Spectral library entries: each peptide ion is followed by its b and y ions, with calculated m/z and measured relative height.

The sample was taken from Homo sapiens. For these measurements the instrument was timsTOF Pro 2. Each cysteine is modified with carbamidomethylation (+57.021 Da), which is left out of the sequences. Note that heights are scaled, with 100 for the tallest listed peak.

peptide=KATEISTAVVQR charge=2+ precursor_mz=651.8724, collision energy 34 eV
m/z=301.187; relInt=20; ann=b3
m/z=303.178; relInt=10; ann=y2
m/z=402.246; relInt=59; ann=y3
m/z=430.230; relInt=36; ann=b4
m/z=501.314; relInt=20; ann=y4
m/z=543.314; relInt=17; ann=b5
m/z=572.352; relInt=70; ann=y5
m/z=630.346; relInt=8; ann=b6
m/z=673.399; relInt=36; ann=y6
m/z=760.431; relInt=100; ann=y7
m/z=802.430; relInt=40; ann=b8
m/z=873.515; relInt=26; ann=y8
m/z=901.499; relInt=17; ann=b9
m/z=1002.558; relInt=23; ann=y9
m/z=1103.605; relInt=36; ann=y10
m/z=1128.626; relInt=16; ann=b11
m/z=1174.643; relInt=21; ann=y11

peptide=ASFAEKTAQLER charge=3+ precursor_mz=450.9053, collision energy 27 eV
m/z=304.162; relInt=39; ann=y2
m/z=359.198; relInt=28; ann=y6 2+
m/z=368.187; relInt=23; ann=b7 2+
m/z=417.246; relInt=24; ann=y3
m/z=423.246; relInt=48; ann=y7 2+
m/z=487.767; relInt=35; ann=y8 2+
m/z=523.285; relInt=21; ann=y9 2+
m/z=524.277; relInt=39; ann=b10 2+
m/z=545.304; relInt=82; ann=y4
m/z=596.820; relInt=7; ann=y10 2+
m/z=616.341; relInt=63; ann=y5
m/z=640.336; relInt=9; ann=y11 2+
m/z=717.389; relInt=100; ann=y6
m/z=845.484; relInt=7; ann=y7
m/z=974.527; relInt=7; ann=y8
m/z=1045.564; relInt=28; ann=y9

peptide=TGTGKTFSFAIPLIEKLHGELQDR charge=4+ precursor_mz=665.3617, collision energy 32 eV
m/z=390.698; relInt=100; ann=b8 2+
m/z=427.709; relInt=41; ann=y7 2+
m/z=499.751; relInt=74; ann=b10 2+
m/z=531.289; relInt=31; ann=y4
m/z=548.299; relInt=66; ann=y9 2+
m/z=612.820; relInt=46; ann=y10 2+
m/z=669.362; relInt=37; ann=y11 2+
m/z=693.357; relInt=57; ann=b7
m/z=717.353; relInt=14; ann=y6
m/z=725.904; relInt=69; ann=y12 2+
m/z=774.431; relInt=84; ann=y13 2+
m/z=780.389; relInt=16; ann=b8
m/z=854.411; relInt=59; ann=y7
m/z=866.491; relInt=36; ann=y15 2+
m/z=927.457; relInt=51; ann=b9
m/z=967.496; relInt=70; ann=y8
m/z=998.494; relInt=40; ann=b10
m/z=1095.591; relInt=19; ann=y9
m/z=1111.578; relInt=44; ann=b11
m/z=1224.633; relInt=56; ann=y10

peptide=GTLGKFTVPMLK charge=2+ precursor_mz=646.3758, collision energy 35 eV
m/z=260.197; relInt=100; ann=y2
m/z=272.160; relInt=19; ann=b3
m/z=329.182; relInt=41; ann=b4
m/z=391.237; relInt=39; ann=y3
m/z=457.277; relInt=52; ann=b5
m/z=488.290; relInt=72; ann=y4
m/z=587.359; relInt=64; ann=y5
m/z=604.345; relInt=91; ann=b6
m/z=688.406; relInt=67; ann=y6
m/z=804.461; relInt=80; ann=b8
m/z=835.475; relInt=58; ann=y7
m/z=901.514; relInt=36; ann=b9
m/z=963.570; relInt=75; ann=y8
m/z=1020.591; relInt=19; ann=y9
m/z=1032.555; relInt=19; ann=b10
m/z=1133.675; relInt=16; ann=y10
m/z=1145.639; relInt=50; ann=b11

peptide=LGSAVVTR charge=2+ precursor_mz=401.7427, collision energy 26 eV
m/z=258.145; relInt=17; ann=b3
m/z=329.182; relInt=55; ann=b4
m/z=375.235; relInt=54; ann=y3
m/z=428.250; relInt=100; ann=b5
m/z=474.303; relInt=100; ann=y4
m/z=545.341; relInt=38; ann=y5
m/z=632.373; relInt=66; ann=y6
m/z=689.394; relInt=94; ann=y7

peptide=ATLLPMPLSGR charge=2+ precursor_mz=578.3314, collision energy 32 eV
m/z=286.176; relInt=10; ann=b3
m/z=319.172; relInt=11; ann=y3
m/z=399.260; relInt=28; ann=b4
m/z=529.309; relInt=16; ann=y5
m/z=660.350; relInt=35; ann=y6
m/z=724.406; relInt=4; ann=b7
m/z=757.403; relInt=100; ann=y7
m/z=870.487; relInt=18; ann=y8
m/z=983.571; relInt=8; ann=y9

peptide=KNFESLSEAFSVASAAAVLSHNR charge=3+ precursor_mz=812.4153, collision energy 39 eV
m/z=257.130; relInt=5; ann=y4 2+
m/z=289.162; relInt=20; ann=y2
m/z=363.206; relInt=20; ann=y6 2+
m/z=390.214; relInt=37; ann=b3
m/z=398.725; relInt=20; ann=y7 2+
m/z=426.221; relInt=27; ann=y3
m/z=434.243; relInt=25; ann=y8 2+
m/z=468.227; relInt=11; ann=b8 2+
m/z=469.762; relInt=21; ann=y9 2+
m/z=503.746; relInt=39; ann=b9 2+
m/z=513.253; relInt=100; ann=y4
m/z=513.278; relInt=13; ann=y10 2+
m/z=519.256; relInt=28; ann=b4
m/z=548.797; relInt=12; ann=y11 2+
m/z=577.280; relInt=30; ann=b10 2+
m/z=598.331; relInt=13; ann=y12 2+
m/z=606.288; relInt=5; ann=b5
m/z=620.796; relInt=32; ann=b11 2+
m/z=626.337; relInt=72; ann=y5
m/z=641.847; relInt=21; ann=y13 2+
m/z=705.849; relInt=11; ann=b13 2+
m/z=719.372; relInt=26; ann=b6
m/z=725.405; relInt=51; ann=y6
m/z=749.365; relInt=20; ann=b14 2+
m/z=750.900; relInt=33; ann=y15 2+
m/z=796.442; relInt=51; ann=y7
m/z=806.404; relInt=13; ann=b7
m/z=815.421; relInt=6; ann=y16 2+
m/z=820.402; relInt=26; ann=b16 2+
m/z=855.920; relInt=10; ann=b17 2+
m/z=858.937; relInt=7; ann=y17 2+
m/z=867.480; relInt=68; ann=y8
m/z=915.479; relInt=11; ann=y18 2+
m/z=935.447; relInt=6; ann=b8
m/z=938.517; relInt=34; ann=y9
m/z=958.995; relInt=5; ann=y19 2+
m/z=1006.484; relInt=30; ann=b9
m/z=1023.516; relInt=11; ann=y20 2+
m/z=1025.549; relInt=50; ann=y10
m/z=1096.586; relInt=34; ann=y11
m/z=1097.050; relInt=22; ann=y21 2+
m/z=1153.552; relInt=25; ann=b10
m/z=1154.072; relInt=11; ann=y22 2+
m/z=1195.654; relInt=17; ann=y12
m/z=1240.584; relInt=6; ann=b11
m/z=1282.686; relInt=23; ann=y13
m/z=1339.653; relInt=10; ann=b12
m/z=1429.755; relInt=10; ann=y14
m/z=1497.722; relInt=5; ann=b14

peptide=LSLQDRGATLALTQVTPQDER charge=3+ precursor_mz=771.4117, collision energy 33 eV
m/z=304.162; relInt=6; ann=y2
m/z=322.654; relInt=37; ann=y5 2+
m/z=471.754; relInt=22; ann=b9 2+
m/z=486.741; relInt=38; ann=y8 2+
m/z=528.296; relInt=26; ann=b10 2+
m/z=537.265; relInt=26; ann=y9 2+
m/z=547.247; relInt=13; ann=y4
m/z=557.293; relInt=55; ann=b5
m/z=563.814; relInt=30; ann=b11 2+
m/z=620.356; relInt=29; ann=b12 2+
m/z=644.300; relInt=67; ann=y5
m/z=670.880; relInt=39; ann=b13 2+
m/z=685.867; relInt=14; ann=y12 2+
m/z=713.394; relInt=7; ann=b6
m/z=734.910; relInt=29; ann=b14 2+
m/z=745.348; relInt=100; ann=y6
m/z=784.444; relInt=27; ann=b15 2+
m/z=834.968; relInt=38; ann=b16 2+
m/z=841.453; relInt=6; ann=b8
m/z=844.416; relInt=49; ann=y7
m/z=878.471; relInt=40; ann=y16 2+
m/z=942.500; relInt=17; ann=b9
m/z=972.474; relInt=38; ann=y8
m/z=1055.584; relInt=24; ann=b10
m/z=1056.556; relInt=15; ann=y19 2+
m/z=1073.522; relInt=26; ann=y9
m/z=1126.621; relInt=40; ann=b11
m/z=1186.606; relInt=26; ann=y10
m/z=1239.706; relInt=14; ann=b12
m/z=1257.643; relInt=15; ann=y11
m/z=1340.753; relInt=6; ann=b13
m/z=1468.812; relInt=12; ann=b14